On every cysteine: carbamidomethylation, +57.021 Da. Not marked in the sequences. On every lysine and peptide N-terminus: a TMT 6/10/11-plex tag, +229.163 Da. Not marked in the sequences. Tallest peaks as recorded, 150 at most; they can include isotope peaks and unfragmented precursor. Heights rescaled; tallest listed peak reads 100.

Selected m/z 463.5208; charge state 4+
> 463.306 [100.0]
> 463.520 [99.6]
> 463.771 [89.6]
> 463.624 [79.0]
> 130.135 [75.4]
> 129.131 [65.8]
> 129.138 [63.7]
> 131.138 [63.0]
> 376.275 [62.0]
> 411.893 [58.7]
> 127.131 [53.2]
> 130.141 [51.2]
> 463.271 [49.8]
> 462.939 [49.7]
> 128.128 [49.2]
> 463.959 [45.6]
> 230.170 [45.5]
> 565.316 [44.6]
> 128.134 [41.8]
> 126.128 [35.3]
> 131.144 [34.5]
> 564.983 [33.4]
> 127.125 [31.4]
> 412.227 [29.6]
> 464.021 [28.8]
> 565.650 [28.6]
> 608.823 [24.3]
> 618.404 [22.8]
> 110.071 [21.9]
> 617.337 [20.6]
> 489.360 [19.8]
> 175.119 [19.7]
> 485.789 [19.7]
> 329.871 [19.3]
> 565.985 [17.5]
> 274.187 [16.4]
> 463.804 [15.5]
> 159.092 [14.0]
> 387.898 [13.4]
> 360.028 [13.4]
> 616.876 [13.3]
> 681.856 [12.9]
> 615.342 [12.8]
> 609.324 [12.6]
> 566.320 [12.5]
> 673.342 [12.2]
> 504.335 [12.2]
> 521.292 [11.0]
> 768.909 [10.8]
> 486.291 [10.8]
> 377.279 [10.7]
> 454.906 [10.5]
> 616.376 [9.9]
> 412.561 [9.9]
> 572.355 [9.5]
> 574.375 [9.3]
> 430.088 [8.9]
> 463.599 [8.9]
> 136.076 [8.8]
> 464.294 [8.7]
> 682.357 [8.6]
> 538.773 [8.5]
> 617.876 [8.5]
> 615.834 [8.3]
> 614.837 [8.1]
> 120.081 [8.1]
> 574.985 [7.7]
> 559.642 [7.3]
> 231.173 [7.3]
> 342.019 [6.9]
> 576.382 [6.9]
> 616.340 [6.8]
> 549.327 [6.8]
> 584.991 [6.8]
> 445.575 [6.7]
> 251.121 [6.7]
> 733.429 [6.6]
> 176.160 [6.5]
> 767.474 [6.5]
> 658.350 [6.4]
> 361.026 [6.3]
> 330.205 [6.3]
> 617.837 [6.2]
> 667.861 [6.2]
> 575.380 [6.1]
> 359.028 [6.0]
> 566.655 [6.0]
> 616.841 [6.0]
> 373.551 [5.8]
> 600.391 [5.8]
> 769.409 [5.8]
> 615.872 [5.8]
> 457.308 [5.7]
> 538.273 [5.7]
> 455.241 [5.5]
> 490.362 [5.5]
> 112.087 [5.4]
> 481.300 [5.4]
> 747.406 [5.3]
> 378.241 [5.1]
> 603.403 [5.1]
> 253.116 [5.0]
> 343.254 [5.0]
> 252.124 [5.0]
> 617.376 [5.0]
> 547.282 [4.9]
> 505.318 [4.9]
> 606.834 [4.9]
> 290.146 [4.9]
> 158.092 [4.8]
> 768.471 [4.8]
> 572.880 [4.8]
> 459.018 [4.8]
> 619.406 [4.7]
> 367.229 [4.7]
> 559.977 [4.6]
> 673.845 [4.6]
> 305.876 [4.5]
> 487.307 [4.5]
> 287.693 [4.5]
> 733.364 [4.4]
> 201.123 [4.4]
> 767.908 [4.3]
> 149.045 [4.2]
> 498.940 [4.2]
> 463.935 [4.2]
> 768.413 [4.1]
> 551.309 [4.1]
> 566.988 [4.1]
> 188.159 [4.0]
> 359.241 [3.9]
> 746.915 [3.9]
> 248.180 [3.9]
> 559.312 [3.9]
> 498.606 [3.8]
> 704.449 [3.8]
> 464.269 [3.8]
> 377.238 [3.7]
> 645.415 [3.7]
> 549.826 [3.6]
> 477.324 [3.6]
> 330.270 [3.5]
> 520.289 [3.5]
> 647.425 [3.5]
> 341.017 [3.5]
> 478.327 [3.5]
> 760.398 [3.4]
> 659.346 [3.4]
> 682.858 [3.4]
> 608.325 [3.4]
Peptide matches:
- KERDMDELK, probability 98%
PTMs: only the fixed ones
Formula: C71[13C]12H142N17[15N]3O24S
Share of listed intensity explained: 53%
Bond coverage: 5 of 8
Taxon: Mus musculus
Measured neutral mass: 1850.054 Da
Residues whose order the peaks leave open: K1-D4
Peak labels: y1+ = 376.275, y2+ = 489.360, y3+ = 618.404, y4+ = 733.429, b4+++ = 329.871, b5+++ = 373.551, b6++ = 617.337, b6+++ = 411.893, b7++ = 681.856, b7+++ = 454.906, y3-H2O+ = 600.391, b4-NH3++ = 485.789, b5-NH3++ = 551.309, b6-H2O++ = 608.325, b6-NH3++ = 608.823, b7-NH3++ = 673.342, p-H2O++++ = 459.018, p++++ = 463.520, R-NH3 immonium = 112.087, cleaved tag = 230.170, reporter ion = 126.128, reporter ion = 127.125, reporter ion = 127.131, reporter ion = 128.128, reporter ion = 128.134, reporter ion = 129.131, reporter ion = 129.138, reporter ion = 130.135, reporter ion = 130.141, reporter ion = 131.138, reporter ion = 131.144, cleaved tag isotope = 231.173, b4+++ isotope = 330.205, y1+ isotope = 377.279, b6+++ isotope = 412.227, b6+++ 2nd isotope = 412.561, b7+++ isotope = 455.241, p++++ isotope = 463.771, b4-NH3++ isotope = 486.291, y2+ isotope = 490.362, b6-NH3++ isotope = 609.324, b6++ isotope = 617.837, y3+ isotope = 619.406, b7-NH3++ isotope = 673.845, b7++ isotope = 682.357, b7++ 2nd isotope = 682.858

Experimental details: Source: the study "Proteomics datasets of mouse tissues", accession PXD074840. Organism of origin: Mus musculus. Recorded for this sample: strain: C57BL/6N; sex: male and female mixed in TMT set. The digestion used trypsin. The instrument was Orbitrap Exploris 240, and the fragmentation method was HCD.